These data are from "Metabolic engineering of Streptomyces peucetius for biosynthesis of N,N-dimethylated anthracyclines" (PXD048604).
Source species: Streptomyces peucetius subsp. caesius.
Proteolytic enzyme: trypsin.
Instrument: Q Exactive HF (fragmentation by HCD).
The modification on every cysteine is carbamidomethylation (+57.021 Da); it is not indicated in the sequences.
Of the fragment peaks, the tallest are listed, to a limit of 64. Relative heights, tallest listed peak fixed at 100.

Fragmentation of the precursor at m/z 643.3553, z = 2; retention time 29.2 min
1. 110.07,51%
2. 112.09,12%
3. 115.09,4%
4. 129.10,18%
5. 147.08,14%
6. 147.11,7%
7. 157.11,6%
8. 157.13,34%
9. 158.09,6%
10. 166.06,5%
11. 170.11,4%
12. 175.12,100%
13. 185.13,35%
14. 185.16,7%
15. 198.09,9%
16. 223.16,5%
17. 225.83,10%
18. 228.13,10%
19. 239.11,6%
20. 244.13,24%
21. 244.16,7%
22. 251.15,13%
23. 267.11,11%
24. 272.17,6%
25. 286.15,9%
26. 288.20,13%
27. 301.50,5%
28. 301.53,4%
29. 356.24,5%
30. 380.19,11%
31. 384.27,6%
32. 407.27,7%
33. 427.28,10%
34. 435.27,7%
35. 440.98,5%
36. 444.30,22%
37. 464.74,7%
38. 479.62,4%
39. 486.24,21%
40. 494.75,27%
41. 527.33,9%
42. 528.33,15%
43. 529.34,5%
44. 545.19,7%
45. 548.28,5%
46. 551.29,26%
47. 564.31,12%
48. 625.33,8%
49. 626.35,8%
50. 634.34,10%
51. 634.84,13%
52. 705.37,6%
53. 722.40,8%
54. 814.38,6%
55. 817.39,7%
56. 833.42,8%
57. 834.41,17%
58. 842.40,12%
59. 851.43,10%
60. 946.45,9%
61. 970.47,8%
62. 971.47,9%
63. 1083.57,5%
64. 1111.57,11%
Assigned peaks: 175.12 is y1, 444.30 is y3, 722.40 is y5, 851.43 is y6, 494.75 is y7^2, 551.29 is y8^2, 185.13 is b2, 435.27 is b4, 564.31 is b5, 842.40 is b7, 1111.57 is b9, 157.11 is y1-H2O, 158.09 is y1-NH3, 427.28 is y3-NH3, 705.37 is y5-NH3, 833.42 is y6-H2O, 834.41 is y6-NH3, 970.47 is y7-H2O, 971.47 is y7-NH3, 486.24 is y7-NH3^2, 1083.57 is y8-H2O, 157.13 is a2, 634.34 is parent-H2O^2, 634.84 is parent-NH3^2, 223.16 is internal IH-CO, 239.11 is internal HE-CO, 251.15 is internal IH, 267.11 is internal HE, 380.19 is internal IHE, 545.19 is internal HEYD, 548.28 is internal YDLR, 110.07 is Imm-H, 112.09 is Imm-R-NH3
Best hit: AIIHEYDLRR - 0.99
Mods: none
Formula: C57H92N18O16
Monoisotopic mass: 1284.6939 Da
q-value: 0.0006
From protein: DUF4287 domain-containing protein (OGH68_14180, A0ABY6I9V4)
Protein positions: 61-70
Organism: Streptomyces peucetius
Observed mass: 1284.696 Da